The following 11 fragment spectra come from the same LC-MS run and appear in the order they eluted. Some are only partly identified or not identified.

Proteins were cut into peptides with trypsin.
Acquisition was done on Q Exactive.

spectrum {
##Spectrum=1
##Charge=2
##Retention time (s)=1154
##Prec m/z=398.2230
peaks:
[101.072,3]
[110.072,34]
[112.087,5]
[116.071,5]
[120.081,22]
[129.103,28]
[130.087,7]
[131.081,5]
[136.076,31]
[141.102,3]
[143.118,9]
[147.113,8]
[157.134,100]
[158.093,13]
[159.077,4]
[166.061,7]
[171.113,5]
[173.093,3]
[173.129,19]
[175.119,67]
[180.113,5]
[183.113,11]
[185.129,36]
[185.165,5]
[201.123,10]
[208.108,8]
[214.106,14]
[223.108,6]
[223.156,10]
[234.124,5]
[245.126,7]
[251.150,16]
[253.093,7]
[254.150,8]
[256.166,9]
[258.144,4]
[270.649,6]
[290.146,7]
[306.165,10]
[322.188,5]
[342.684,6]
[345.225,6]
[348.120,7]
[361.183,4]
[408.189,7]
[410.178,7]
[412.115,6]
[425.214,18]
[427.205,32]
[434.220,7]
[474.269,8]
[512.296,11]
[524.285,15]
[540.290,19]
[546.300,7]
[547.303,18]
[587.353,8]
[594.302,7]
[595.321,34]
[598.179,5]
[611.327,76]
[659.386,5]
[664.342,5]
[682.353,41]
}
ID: LSAVYSR
Certainty: 95%
Molecular formula: C35H58N10O11
Ion assignments: 112.087 = imm(R-NH3) | 136.076 = imm(Y) | 158.093 = y1-NH3 | 173.129 = a2 | 175.119 = y1 | 183.113 = b2-H2O | 201.123 = b2 | 245.126 = y2-NH3 | 254.150 = b3-H2O | 258.144 = SAV internal | 408.189 = y3-NH3 | 425.214 = y3 | 524.285 = y4 | 595.321 = y5 | 664.342 = y6-H2O | 682.353 = y6

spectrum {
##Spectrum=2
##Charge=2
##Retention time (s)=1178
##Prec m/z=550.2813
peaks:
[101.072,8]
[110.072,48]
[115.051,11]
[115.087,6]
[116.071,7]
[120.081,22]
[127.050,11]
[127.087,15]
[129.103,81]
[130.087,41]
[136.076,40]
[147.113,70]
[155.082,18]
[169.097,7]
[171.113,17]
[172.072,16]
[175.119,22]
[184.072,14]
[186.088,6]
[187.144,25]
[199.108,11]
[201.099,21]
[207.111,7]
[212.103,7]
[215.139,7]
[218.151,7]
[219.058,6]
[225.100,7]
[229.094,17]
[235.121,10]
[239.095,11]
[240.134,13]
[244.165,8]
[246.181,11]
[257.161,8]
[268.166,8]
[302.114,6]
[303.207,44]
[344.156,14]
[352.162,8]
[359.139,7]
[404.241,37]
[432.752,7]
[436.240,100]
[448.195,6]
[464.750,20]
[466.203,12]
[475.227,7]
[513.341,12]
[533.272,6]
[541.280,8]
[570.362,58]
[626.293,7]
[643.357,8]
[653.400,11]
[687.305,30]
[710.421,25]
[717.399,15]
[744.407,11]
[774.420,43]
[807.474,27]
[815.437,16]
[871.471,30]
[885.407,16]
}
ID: no confident match

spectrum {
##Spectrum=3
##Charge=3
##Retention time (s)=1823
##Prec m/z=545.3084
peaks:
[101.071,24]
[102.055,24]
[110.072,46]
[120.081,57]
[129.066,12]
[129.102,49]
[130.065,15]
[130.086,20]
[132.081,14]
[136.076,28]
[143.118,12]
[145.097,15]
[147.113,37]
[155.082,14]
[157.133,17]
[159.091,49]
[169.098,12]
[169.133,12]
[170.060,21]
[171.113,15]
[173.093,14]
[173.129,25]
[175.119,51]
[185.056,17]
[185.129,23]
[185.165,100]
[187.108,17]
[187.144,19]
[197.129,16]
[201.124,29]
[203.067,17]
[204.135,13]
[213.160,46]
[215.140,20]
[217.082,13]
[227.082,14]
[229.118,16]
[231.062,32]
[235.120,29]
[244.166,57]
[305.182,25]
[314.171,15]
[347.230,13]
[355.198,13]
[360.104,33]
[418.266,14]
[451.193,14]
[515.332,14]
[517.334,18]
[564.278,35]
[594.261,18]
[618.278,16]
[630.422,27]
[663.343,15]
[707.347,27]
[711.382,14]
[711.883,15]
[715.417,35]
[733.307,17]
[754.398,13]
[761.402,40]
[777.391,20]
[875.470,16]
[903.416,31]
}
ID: VLAEQHQLPVFQPK
Certainty: 75%
Ion assignments: 101.071 = imm(Q) | 102.055 = imm(E) | 110.072 = imm(H) | 120.081 = imm(F) | 129.102 = y1-H2O | 130.086 = y1-NH3 | 147.113 = y1 | 185.165 = a2 | 213.160 = b2 | 244.166 = y2 | 314.171 = LAE internal | 355.198 = y3-NH3 | 711.382 = y12++ | 711.883 = y12++ 13C | 715.417 = y6
Probably mixed in: DDEVIVLTGK (2+), giving 204.135 = y2 | 231.062 = b2 | 305.182 = y3 | 360.104 = b3 | 418.266 = y4 | 517.334 = y5 | 630.422 = y6

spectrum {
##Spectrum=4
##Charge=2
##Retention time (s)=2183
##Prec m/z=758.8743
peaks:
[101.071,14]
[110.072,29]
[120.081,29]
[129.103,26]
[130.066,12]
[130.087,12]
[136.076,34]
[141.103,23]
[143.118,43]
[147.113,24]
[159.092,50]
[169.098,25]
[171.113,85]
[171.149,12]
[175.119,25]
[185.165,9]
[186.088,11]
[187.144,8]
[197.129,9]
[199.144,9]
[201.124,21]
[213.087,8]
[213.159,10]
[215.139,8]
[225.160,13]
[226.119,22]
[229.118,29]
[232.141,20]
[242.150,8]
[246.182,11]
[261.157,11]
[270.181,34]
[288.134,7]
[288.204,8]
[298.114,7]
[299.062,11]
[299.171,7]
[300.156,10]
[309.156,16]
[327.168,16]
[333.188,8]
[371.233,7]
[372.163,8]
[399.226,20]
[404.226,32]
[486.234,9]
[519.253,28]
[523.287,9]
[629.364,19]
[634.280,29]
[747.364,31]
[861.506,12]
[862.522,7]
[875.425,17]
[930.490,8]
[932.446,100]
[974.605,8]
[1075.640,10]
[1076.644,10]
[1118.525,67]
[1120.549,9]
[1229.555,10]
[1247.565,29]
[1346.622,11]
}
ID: AVVEWGQLDDATGR
Certainty: 90%
Molecular formula: C65H101N19O23
Ion assignments: 101.071 = imm(Q) | 143.118 = a2 | 159.092 = imm(W) | 171.113 = b2 | 171.149 = VV-CO internal | 175.119 = y1 | 186.088 = GQ internal | 199.144 = VV internal | 201.124 = VE-CO internal | 229.118 = VE internal | 232.141 = y2 | 270.181 = b3 | 333.188 = y3 | 399.226 = b4 | 404.226 = y4 | 519.253 = y5 | 634.280 = y6 | 747.364 = y7 | 875.425 = y8 | 932.446 = y9 | 1118.525 = y10 | 1229.555 = y11-H2O | 1247.565 = y11
Probably mixed in: IGAGSTVNWPTGLGGK (2+), giving 147.113 = y1 | 242.150 = b3 | 261.157 = y3 | 299.171 = b4 | 629.364 = y7

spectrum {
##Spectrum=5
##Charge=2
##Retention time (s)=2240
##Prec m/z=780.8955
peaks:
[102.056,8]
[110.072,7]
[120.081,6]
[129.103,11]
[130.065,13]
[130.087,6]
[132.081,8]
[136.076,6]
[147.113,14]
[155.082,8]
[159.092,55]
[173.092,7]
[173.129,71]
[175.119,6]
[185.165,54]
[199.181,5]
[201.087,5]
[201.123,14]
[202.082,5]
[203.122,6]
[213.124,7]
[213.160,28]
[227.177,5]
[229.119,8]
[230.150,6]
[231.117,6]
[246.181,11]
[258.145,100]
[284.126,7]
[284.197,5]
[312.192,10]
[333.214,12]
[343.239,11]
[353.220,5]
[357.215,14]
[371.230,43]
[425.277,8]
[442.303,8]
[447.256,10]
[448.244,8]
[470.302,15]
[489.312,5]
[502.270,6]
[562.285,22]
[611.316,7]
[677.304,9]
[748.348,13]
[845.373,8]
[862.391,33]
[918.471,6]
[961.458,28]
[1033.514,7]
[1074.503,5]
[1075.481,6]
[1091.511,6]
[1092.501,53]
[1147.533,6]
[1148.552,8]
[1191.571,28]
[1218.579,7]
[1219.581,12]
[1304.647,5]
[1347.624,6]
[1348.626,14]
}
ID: unidentified

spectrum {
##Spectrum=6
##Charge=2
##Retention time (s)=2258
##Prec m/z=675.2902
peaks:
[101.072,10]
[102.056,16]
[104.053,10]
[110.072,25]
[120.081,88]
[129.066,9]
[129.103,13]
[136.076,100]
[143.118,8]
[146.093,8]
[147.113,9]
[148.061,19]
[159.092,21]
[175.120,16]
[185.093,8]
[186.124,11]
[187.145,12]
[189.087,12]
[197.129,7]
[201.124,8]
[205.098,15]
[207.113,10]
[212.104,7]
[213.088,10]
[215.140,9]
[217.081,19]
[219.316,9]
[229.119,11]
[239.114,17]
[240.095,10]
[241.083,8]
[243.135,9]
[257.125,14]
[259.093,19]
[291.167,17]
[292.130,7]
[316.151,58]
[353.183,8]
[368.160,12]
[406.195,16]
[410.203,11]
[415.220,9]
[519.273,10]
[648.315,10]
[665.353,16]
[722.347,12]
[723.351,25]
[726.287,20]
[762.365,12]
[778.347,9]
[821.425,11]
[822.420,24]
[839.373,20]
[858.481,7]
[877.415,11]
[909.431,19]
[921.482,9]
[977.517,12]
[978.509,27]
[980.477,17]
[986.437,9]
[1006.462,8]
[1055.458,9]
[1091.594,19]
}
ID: DPMEVMDEVER
Certainty: 85%
Molecular formula: C54H88N14O22S2
Ion assignments: 102.056 = imm(E) | 104.053 = imm(M) | 175.120 = y1 | 185.093 = a2 | 213.088 = b2 | 778.347 = y6 | 877.415 = y7 | 1006.462 = y8

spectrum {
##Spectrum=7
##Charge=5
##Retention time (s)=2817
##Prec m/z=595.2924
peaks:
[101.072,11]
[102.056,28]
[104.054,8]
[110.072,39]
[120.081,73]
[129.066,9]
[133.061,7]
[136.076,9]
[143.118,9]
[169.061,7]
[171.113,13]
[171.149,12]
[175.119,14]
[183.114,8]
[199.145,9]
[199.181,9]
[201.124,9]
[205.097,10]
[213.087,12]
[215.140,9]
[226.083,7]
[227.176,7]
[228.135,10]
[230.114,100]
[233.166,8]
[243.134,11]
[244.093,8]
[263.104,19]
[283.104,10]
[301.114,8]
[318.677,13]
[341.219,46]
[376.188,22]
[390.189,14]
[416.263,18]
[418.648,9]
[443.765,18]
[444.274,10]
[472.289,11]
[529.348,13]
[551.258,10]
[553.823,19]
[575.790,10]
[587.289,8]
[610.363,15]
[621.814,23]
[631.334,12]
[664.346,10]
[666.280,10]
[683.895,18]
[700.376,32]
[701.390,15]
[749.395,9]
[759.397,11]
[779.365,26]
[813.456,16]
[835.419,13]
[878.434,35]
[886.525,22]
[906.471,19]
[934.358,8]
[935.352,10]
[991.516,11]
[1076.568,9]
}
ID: no peptide assigned

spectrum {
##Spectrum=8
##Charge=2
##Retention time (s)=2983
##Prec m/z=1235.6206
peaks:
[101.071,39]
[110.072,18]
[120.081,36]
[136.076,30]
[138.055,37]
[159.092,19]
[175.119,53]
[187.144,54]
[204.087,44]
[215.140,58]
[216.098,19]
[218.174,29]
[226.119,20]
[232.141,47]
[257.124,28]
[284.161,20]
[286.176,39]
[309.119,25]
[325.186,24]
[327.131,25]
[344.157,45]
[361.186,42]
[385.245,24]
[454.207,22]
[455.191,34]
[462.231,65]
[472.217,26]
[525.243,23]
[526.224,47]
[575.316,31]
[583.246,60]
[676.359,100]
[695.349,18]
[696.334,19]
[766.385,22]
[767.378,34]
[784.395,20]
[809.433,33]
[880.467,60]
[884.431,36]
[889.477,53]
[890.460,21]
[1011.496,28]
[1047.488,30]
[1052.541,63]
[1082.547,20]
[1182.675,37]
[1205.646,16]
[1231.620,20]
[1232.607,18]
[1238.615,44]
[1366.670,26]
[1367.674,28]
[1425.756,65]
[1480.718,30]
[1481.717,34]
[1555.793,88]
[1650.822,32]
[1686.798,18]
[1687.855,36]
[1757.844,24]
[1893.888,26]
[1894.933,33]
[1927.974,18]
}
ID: unidentified

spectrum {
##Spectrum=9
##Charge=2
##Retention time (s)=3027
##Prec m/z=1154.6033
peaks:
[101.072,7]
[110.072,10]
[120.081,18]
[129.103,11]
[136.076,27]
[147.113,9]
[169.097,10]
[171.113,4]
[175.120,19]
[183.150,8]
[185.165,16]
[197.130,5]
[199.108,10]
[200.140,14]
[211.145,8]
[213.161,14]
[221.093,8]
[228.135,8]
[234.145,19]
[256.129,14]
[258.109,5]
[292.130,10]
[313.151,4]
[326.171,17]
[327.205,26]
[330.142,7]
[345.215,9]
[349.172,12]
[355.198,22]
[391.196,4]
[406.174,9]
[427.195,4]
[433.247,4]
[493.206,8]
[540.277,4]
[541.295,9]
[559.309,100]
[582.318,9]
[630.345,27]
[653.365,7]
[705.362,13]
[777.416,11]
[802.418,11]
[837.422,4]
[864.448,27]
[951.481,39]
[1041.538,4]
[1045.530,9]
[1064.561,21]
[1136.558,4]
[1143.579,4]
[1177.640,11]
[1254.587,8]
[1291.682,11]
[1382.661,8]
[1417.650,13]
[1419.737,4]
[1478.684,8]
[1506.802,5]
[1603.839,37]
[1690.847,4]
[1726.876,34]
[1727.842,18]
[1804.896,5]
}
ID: no confident match

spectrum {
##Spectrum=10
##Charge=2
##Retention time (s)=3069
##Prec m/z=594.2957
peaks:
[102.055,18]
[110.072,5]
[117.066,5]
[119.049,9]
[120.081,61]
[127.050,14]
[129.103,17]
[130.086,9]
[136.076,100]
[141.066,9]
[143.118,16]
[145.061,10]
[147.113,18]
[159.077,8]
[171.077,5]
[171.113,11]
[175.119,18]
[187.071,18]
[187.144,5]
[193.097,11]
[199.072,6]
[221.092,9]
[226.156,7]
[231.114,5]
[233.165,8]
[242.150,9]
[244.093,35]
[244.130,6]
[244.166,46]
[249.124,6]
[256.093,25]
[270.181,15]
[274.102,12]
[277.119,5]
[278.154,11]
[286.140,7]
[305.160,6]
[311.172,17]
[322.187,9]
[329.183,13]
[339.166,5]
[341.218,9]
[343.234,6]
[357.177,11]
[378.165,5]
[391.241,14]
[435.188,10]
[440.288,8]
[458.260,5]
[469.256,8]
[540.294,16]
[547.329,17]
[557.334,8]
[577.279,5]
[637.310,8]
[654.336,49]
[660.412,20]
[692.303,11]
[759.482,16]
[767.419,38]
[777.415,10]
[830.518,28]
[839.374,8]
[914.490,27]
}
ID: GSEFLNAFFR
Certainty: 50%
Alternatives: GTDFLNAFFR (prob. 45%)
Ion assignments, taking the likeliest candidate: 102.055 = imm(E) | 117.066 = a2 | 120.081 = imm(F) | 127.050 = b2-H2O | 145.061 = b2 | 175.119 = y1 | 256.093 = b3-H2O | 274.102 = b3 | 305.160 = y2-NH3 | 322.187 = y2 | 469.256 = y3 | 540.294 = y4 | 637.310 = y5-NH3 | 654.336 = y5 | 767.419 = y6 | 914.490 = y7
Probably mixed in: KDWFDFYGYVDVPK (3+), giving 147.113 = y1 | 244.130 = b2 | 244.166 = y2 | 343.234 = y3 | 458.260 = y4 | 557.334 = y5 | 577.279 = b4 | 692.303 = b5 | 777.415 = y7 | 839.374 = b6

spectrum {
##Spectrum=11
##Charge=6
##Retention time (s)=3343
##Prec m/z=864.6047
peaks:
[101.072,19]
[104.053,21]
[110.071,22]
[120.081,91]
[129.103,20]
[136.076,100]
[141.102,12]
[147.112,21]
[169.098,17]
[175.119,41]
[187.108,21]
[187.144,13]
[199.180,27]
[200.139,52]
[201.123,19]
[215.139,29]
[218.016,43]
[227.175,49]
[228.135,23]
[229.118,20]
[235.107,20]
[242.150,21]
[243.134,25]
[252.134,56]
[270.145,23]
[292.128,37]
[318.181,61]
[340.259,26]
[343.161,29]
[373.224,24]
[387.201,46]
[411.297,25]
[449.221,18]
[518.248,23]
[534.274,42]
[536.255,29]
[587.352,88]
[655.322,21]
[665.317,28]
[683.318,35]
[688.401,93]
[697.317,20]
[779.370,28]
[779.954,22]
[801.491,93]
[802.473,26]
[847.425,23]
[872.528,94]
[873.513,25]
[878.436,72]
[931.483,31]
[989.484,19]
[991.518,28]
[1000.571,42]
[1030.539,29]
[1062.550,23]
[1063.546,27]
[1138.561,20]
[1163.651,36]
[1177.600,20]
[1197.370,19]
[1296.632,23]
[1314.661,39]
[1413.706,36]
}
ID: unassigned